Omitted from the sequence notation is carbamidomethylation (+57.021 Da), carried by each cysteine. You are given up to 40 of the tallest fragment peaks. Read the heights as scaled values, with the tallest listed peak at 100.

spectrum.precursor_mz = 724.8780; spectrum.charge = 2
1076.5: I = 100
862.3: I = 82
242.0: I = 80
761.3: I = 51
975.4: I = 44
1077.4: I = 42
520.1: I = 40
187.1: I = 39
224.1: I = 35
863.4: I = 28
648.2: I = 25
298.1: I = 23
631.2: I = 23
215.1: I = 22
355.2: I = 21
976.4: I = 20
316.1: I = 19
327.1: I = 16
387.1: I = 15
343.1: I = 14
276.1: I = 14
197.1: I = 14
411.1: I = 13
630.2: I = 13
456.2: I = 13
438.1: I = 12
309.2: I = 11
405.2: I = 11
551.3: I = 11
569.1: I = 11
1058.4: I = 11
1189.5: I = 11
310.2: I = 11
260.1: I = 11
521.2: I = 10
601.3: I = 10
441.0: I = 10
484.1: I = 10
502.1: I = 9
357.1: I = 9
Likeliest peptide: GTTITLTLQDEEK (0.99)
Modified residues: none
Formula: C61H105N15O25
Calculated mass: 1447.7406 Da
Precursor mass error: +0.6 ppm
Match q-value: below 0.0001
Source protein: ATP-binding region, ATPase-like (Tery_4127, Q10X89)
Position in protein: 170-182
Fragment matches:
* 276.1 = y2
* 405.2 = y3
* 520.1 = y4
* 648.2 = y5
* 761.3 = y6
* 862.3 = y7
* 975.4 = y8
* 1076.5 = y9
* 1189.5 = y10
* 260.1 = b3
* 387.1 = y3-18
* 502.1 = y4-18
* 630.2 = y5-18
* 631.2 = y5-17
* 1058.4 = y9-18
* 242.0 = b3-18
* 355.2 = b4-18
* 456.2 = b5-18
* 521.2 = y4 isotope
* 863.4 = y7 isotope
* 976.4 = y8 isotope
* 1077.4 = y9 isotope

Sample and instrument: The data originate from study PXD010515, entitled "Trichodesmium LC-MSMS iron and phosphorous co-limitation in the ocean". The biological material was derived from Trichodesmium erythraeum IMS101. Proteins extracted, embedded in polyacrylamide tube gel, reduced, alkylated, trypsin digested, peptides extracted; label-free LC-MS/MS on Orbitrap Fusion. Sample details: strain: IMS101. The digestion used trypsin. The instrument used was Orbitrap Fusion. The fragment scans are low resolution (about ±0.5 m/z).